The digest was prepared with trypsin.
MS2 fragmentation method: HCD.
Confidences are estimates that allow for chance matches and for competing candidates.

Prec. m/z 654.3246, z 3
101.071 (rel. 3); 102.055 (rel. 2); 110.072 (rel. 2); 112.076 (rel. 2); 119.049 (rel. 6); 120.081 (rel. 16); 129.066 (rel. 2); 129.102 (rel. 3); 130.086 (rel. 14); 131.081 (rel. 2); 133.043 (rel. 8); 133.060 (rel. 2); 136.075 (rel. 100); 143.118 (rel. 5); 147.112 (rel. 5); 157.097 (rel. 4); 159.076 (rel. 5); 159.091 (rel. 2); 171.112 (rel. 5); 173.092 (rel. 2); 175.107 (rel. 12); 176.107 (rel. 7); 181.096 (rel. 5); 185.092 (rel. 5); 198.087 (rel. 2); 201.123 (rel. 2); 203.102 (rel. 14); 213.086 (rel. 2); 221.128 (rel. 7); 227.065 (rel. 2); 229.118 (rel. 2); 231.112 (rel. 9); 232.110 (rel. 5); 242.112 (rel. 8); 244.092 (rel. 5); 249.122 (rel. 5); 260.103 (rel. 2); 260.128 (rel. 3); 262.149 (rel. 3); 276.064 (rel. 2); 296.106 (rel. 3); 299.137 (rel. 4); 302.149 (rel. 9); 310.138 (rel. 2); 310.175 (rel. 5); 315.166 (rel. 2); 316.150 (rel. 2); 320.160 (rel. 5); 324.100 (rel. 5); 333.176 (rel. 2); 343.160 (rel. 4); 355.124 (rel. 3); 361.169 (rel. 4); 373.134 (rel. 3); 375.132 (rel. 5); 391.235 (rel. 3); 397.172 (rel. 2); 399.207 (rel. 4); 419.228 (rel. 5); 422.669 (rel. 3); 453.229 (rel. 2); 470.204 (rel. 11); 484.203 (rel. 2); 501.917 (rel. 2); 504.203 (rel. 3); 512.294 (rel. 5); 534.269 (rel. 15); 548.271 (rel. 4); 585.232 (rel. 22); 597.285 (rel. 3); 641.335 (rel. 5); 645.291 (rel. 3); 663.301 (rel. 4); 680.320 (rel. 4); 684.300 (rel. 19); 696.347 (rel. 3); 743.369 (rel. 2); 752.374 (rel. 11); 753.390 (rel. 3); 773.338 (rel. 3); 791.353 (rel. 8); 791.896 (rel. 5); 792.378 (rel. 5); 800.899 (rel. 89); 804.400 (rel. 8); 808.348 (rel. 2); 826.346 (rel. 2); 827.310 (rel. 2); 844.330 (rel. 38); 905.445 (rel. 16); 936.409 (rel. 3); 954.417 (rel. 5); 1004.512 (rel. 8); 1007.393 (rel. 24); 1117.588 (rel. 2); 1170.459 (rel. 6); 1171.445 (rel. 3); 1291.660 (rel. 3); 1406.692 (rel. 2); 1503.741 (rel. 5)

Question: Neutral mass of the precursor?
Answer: With 1.00728 as the proton mass, (m/z − 1.00728) × 3 = 1959.952 Da.

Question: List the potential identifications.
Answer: TTGTPPDSSLVTYELHSR [0.99]

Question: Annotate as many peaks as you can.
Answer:
- 136.08: imm(Y)
- 800.90: y14^2+
- 905.45: y7
- 203.10: b2
- 175.11: a2
- 752.37: y13^2+
- 242.11: b3-H2O
- 1004.51: y8
- 804.40: y6
- 791.90: y14-H2O^2+
- 185.09: b2-H2O
- 512.29: y4
- 159.08: int(TG)
- 792.38: y14-NH3^2+
- 641.34: y5
- 1503.74: y13
- 361.17: b4
- 343.16: b4-H2O
- 399.21: y3
- 260.13: b3
- 597.29: int(PPDSSL)
- 262.15: y2
- 1291.66: y11
- 826.35: b9-H2O
- 453.23: y7^2+
- 1406.69: y12
- 110.07: imm(H)
- 213.09: int(PD)
- 310.14: int(PPD)
- 333.18: a4
- 201.12: int(SL)
- 1117.59: y9
- 131.08: int(TG-CO)
- 102.06: imm(E)
- 397.17: int(PPDS)
- 484.20: int(PPDSS)
- 743.37: y13-H2O^2+
Probable second peptide in the scan: FTAVEDQYYC[+57.0215]VDC[+57.0215]YK, 3+, precursor 654.27. Ions: y1 147.11, b2 249.12, y2 310.18, b3 320.16, b4 419.23, y3 470.20, b5 548.27, y4 585.23, b6 663.30, y5 684.30, b7 791.35, y6 844.33, b8 954.42, y7 1007.39, y8 1170.46